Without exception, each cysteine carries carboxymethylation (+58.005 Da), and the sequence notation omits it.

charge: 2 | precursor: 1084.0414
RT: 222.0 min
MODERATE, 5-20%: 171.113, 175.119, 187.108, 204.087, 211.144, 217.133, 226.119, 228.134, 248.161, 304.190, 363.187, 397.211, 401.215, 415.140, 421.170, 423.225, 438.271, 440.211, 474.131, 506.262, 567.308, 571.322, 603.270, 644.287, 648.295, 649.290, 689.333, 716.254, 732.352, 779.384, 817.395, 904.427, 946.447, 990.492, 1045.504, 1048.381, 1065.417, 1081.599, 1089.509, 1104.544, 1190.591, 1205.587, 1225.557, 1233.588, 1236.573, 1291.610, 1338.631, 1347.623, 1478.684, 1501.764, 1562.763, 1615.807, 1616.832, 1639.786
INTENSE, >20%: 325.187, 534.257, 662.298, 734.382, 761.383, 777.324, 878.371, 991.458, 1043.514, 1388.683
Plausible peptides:
#1 EPDPLNLPTFPPDYGLPER [99%]
PTMs: none | Calculated mass: 2166.0633 Da | Error: +2.3 ppm | Bond coverage: 9 of 18 | Source protein: NADH dehydrogenase [ubiquinone] 1 beta subcomplex subunit 7 (NDUFB7, F7HN05) | Residues: 16-34 | Observed mass: 2166.068 Da | Residues whose order the peaks leave open: E1-L5, P8-T9, P11-D13, G15-L16, P17-E18
Peak assignments:
- 175.119: y1+
- 325.187: int PLN
- 401.215: y3+
- 421.170: b4-H2O+
- 423.225: int PDPL
- 438.271: int PLNL
- 440.211: int DPLN
- 534.257: b5-H2O+
- 571.322: y5+
- 648.295: b6-H2O+
- 649.290: b6-NH3+
- 734.382: y6+
- 761.383: b7-H2O+
- 779.384: b7+
- 1043.514: y9+
- 1190.591: y10+
- 1388.683: y12+
- 1501.764: y13+
- 1615.807: y14+
Probably co-isolated: GLFDEEMNEILTDPSDDTK, charge 2, m/z 1084.98; its peaks: b2+ 171.113, y2+ 248.161, y3+ 363.187, y6+ 662.298, y7+ 777.324, y8+ 878.371, y9+ 991.458, b9+ 1065.417, y10+ 1104.544, y11+ 1233.588, y12+ 1347.623

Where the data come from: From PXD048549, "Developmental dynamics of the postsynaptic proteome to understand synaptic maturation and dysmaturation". The study's record names Callithrix jacchus and Mus musculus. Recorded for this sample: health: normal; time: adult; extract: postsynaptic density fraction. Protein cleavage by trypsin. Acquisition: HCD on Q Exactive HF-X.